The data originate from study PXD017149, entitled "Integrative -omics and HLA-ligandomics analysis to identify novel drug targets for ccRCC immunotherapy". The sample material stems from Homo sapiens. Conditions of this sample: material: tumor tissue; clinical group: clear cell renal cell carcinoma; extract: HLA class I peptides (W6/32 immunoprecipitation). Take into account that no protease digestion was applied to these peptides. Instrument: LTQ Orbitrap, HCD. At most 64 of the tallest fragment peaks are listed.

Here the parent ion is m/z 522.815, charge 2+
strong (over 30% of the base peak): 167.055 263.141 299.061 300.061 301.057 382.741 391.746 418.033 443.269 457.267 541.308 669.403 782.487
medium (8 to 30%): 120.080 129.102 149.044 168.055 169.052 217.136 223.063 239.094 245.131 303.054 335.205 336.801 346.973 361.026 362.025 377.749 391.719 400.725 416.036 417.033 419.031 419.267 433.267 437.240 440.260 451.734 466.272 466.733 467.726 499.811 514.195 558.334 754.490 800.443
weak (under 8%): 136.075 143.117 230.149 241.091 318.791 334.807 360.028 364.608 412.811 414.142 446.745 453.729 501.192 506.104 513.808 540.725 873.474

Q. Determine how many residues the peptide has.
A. Length: 9 residues.

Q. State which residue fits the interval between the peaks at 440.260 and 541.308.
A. Gap: 101.048 | Match: threonine (T) | Residue mass: 101.048

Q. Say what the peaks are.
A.
263.141 y_2+ +ML
440.260 b_4+
541.308 b_5+ +T
669.403 b_6+ +K
335.205 b_6++
782.487 b_7+ +I
391.746 b_7++
457.267 b_8++ +M
245.131 y_2-H2O+
382.741 b_7-H2O++
754.490 a_7+
513.808 precursor-H2O++

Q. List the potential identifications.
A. RSPVTKIML, 98%